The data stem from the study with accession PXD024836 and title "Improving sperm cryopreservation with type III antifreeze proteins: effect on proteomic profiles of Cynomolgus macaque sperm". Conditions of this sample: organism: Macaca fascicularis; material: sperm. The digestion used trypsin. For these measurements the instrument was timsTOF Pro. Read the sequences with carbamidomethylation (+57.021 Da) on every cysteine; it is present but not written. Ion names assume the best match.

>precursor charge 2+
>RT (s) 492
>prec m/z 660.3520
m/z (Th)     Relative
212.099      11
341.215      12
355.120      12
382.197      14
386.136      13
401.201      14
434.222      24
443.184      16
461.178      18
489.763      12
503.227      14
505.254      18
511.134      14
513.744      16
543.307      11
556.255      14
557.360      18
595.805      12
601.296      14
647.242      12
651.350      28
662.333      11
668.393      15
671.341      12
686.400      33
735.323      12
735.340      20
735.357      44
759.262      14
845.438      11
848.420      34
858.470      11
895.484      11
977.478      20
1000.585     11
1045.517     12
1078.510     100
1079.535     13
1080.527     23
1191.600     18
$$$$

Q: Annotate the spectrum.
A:
434.222	y4
505.254	y5
735.357	y7
848.420	y8
977.478	y9
1078.510	y10
1191.600	y11
686.400	b6
668.393	b6-H2O
651.350	precursor-H2O^2

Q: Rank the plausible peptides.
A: KITELTEAGETK
Match probability: 0.99

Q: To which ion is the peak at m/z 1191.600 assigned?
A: m/z 1191.600 is labelled y11, which refers to the last 11 residues (ITELTEAGETK), charge 1+.

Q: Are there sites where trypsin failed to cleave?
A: Count: 1. Location: after K1.

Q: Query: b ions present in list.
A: b6.

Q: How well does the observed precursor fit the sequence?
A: Using the theoretical m/z of 660.3563, one obtains an error of -6.5 ppm.